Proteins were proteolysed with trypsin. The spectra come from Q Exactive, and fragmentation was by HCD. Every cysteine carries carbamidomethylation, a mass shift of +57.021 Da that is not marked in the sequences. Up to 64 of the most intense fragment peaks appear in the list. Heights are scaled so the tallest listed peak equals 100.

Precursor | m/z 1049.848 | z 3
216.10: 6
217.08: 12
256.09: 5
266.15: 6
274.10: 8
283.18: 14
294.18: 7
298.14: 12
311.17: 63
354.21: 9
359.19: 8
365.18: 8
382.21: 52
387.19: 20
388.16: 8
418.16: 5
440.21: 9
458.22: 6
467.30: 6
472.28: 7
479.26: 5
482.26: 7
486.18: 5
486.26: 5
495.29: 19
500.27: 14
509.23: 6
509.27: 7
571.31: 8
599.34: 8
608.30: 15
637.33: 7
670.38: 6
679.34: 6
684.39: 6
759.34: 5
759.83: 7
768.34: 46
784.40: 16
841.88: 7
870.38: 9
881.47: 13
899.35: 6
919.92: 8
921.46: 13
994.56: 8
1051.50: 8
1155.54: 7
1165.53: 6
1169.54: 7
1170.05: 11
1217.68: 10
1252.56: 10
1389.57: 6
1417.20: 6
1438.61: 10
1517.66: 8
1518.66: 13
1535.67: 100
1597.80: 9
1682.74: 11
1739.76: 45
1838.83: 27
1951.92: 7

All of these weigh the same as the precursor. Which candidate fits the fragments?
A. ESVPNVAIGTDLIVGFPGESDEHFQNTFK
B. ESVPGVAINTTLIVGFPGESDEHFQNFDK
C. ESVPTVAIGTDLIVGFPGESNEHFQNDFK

Selected: A, ESVPNVAIGTDLIVGFPGESDEHFQNTFK.

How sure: 99%
Annotated peaks:
  216.10 internal-NT
  217.08 b2
  256.09 internal-GTD-H2O
  274.10 internal-GTD
  294.18 y2
  298.14 b3-H2O
  311.17 internal-VPN
  382.21 internal-PNVA
  387.19 internal-IGTD
  486.18 internal-PGESD
  495.29 internal-PNVAI
  509.23 b5-H2O
  509.27 y4
  608.30 b6-H2O
  637.33 y5
  679.34 b7-H2O
  759.34 y13-H2O++
  759.83 y13-NH3++
  768.34 y13++
  784.40 y6
  841.88 y14++
  870.38 y15++
  919.92 y16++
  921.46 y7
  1165.53 y9
  1169.54 y21++
  1170.05 y21++ 13C
  1252.56 y10
  1438.61 y12
  1517.66 y13-H2O
  1518.66 y13-NH3
  1535.67 y13
  1682.74 y14
  1739.76 y15
  1838.83 y16
  1951.92 y17